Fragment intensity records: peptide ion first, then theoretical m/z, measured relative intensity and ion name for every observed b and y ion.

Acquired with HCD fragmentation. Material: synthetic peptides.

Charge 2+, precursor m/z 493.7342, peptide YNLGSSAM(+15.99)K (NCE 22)
    840.356;2 b(8)
    823.398;21 y(8)
    709.355;97 y(7)
    596.271;87 y(6)
    539.249;19 y(5)
    452.217;10 y(4)
    448.219;3 b(4)
    412.203;4 y(8)^2
    391.198;20 b(3)
    365.185;5 y(3)
    355.181;5 y(7)^2
    294.148;3 y(2)
    278.114;100 b(2)
    147.113;6 y(1)

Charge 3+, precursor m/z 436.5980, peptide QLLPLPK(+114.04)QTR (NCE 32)
    953.553;6 y(7)
    856.500;6 y(6)
    743.416;100 y(5)
    646.363;25 y(4)
    565.371;2 b(5)
    533.822;3 y(8)^2
    477.280;14 y(7)^2
    452.287;8 b(4)
    428.754;4 y(6)^2
    404.225;23 y(3)
    372.212;99 y(5)^2
    355.234;16 b(3)
    276.167;10 y(2)
    242.150;10 b(2)
    175.119;7 y(1)

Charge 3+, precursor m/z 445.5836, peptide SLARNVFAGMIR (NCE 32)
    907.482;3 y(8)
    793.439;3 y(7)
    788.441;12 b(7)
    694.370;32 y(6)
    641.373;49 b(6)
    624.356;9 y(11)^2
    567.814;80 y(10)^2
    547.302;100 y(5)
    542.305;40 b(5)
    532.295;2 y(9)^2
    476.265;70 y(4)
    428.262;8 b(4)
    419.243;7 y(3)
    321.190;3 b(6)^2
    288.203;9 y(2)
    201.123;23 b(2)
    175.119;34 y(1)

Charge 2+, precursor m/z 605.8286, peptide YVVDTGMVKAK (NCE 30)
    1047.587;6 y(10)
    948.518;100 y(9)
    849.450;46 y(8)
    766.344;1 b(7)
    734.423;24 y(7)
    633.375;10 y(6)
    576.354;2 y(5)
    524.297;6 y(10)^2
    477.234;2 b(4)
    474.763;15 y(9)^2
    445.313;4 y(4)
    425.229;2 y(8)^2
    367.715;3 y(7)^2
    362.207;4 b(3)
    346.245;9 y(3)
    263.139;52 b(2)
    147.113;7 y(1)

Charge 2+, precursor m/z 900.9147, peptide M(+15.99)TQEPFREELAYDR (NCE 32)
    1626.710;19 b(13)
    1348.620;7 b(11)
    1277.583;4 b(10)
    1164.499;7 b(9)
    895.416;15 y(7)
    827.397;26 y(13)^2
    776.873;19 y(12)^2
    766.373;11 y(6)
    712.844;7 y(11)^2
    648.323;70 y(10)^2
    637.330;22 y(5)
    524.246;7 y(4)
    506.192;7 b(4)
    453.209;7 y(3)
    377.149;7 b(3)
    290.146;7 y(2)
    249.090;7 b(2)
    175.119;100 y(1)

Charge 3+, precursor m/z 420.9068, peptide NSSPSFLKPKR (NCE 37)
    972.599;5 y(8)
    875.546;32 y(7)
    788.514;24 y(6)
    641.446;39 y(5)
    530.319;4 y(9)^2
    528.362;48 y(4)
    486.803;32 y(8)^2
    438.277;37 y(7)^2
    400.267;100 y(3)
    394.761;16 y(6)^2
    321.227;6 y(5)^2
    303.214;5 y(2)
    264.684;6 y(4)^2
    202.082;13 b(2)
    200.637;7 y(3)^2
    175.119;42 y(1)

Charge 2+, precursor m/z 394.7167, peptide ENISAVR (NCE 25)
    659.383;4 y(6)
    545.341;29 y(5)
    432.257;100 y(4)
    345.224;40 y(3)
    274.187;14 y(2)
    273.174;5 y(5)^2
    244.093;16 b(2)
    175.119;8 y(1)

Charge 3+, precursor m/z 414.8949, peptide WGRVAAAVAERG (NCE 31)
    811.457;3 b(8)
    712.389;37 b(7)
    673.363;4 y(7)
    641.352;24 b(6)
    602.326;17 y(6)
    570.315;9 b(5)
    531.289;37 y(5)
    528.799;69 y(11)^2
    500.288;6 y(10)^2
    499.278;3 b(4)
    432.220;100 y(4)
    400.209;3 b(3)
    361.183;19 y(3)
    321.180;4 b(6)^2
    266.148;3 y(5)^2
    232.140;9 y(2)
    216.614;2 y(4)^2

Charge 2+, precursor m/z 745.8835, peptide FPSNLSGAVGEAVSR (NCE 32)
    1343.691;2 y(14)
    1246.639;37 y(13)
    1229.616;3 b(13)
    1159.607;16 y(12)
    1130.548;2 b(12)
    1059.510;1 b(11)
    1045.564;21 y(11)
    932.480;100 y(10)
    873.446;2 b(9)
    845.448;50 y(9)
    788.426;11 y(8)
    774.378;2 b(8)
    717.389;21 y(7)
    672.349;25 y(14)^2
    646.320;4 b(6)
    618.321;34 y(6)
    561.299;3 y(5)
    559.287;10 b(5)
    446.203;11 b(4)
    432.257;12 y(4)
    361.219;2 y(3)
    332.160;7 b(3)
    262.151;5 y(2)
    245.128;15 b(2)
    175.119;6 y(1)

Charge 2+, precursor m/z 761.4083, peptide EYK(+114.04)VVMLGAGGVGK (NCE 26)
    1318.682;2 b(12)
    1229.703;7 y(12)
    987.566;74 y(11)
    977.512;8 b(7)
    888.497;100 y(10)
    864.428;5 b(6)
    789.429;71 y(9)
    733.388;12 b(5)
    696.887;7 y(13)^2
    658.388;35 y(8)
    634.320;16 b(4)
    615.355;37 y(12)^2
    545.304;49 y(7)
    535.251;42 b(3)
    488.283;9 y(6)
    417.246;12 y(5)
    360.224;3 y(4)
    303.203;2 y(3)
    204.134;15 y(2)
    147.113;6 y(1)

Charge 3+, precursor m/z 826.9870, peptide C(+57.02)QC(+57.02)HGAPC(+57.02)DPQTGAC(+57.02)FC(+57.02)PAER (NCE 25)
    1393.599;10 y(12)
    1311.466;11 b(11)
    1296.546;3 y(11)
    1168.487;46 y(10)
    1086.355;84 b(9)
    1067.440;71 y(9)
    1010.418;28 y(8)
    1004.355;12 b(17)^2
    971.328;12 b(8)
    939.381;48 y(7)
    924.339;11 b(16)^2
    883.358;49 y(15)^2
    850.805;22 b(15)^2
    779.350;34 y(6)
    770.790;25 b(14)^2
    754.816;3 y(13)^2
    735.271;17 b(13)^2
    714.245;61 b(6)
    706.761;44 b(12)^2
    697.303;100 y(12)^2
    656.237;36 b(11)^2
    632.282;31 y(5)
    592.208;4 b(10)^2
    586.186;3 b(4)
    584.747;19 y(10)^2
    543.681;27 b(9)^2
    505.713;2 y(8)^2
    472.251;43 y(4)
    470.194;14 y(7)^2
    175.119;9 y(1)

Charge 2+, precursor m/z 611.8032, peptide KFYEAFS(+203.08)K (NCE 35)
    786.382;100 b(6)
    639.314;81 b(5)
    568.277;44 b(4)
    276.171;34 b(2)
    147.113;46 y(1)

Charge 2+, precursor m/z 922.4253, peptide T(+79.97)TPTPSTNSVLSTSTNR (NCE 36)
    1464.729;32 y(14)
    1363.681;100 y(13)
    1266.628;23 y(12)
    1179.596;23 y(11)
    1078.549;28 y(10)
    964.506;27 y(9)
    877.474;22 y(8)
    778.405;50 y(7)
    732.868;5 y(14)^2
    682.344;30 y(13)^2
    665.321;37 y(6)
    578.289;11 y(5)
    477.242;16 y(4)
    390.210;4 y(3)
    175.119;17 y(1)

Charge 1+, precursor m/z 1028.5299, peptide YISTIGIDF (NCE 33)
    665.350;1 y(6)
    635.340;10 b(6)
    578.318;2 b(5)
    564.303;9 y(5)
    465.234;18 b(4)
    451.219;4 y(4)
    394.197;4 y(3)
    364.187;13 b(3)
    281.113;29 y(2)
    277.155;100 b(2)
    166.086;5 y(1)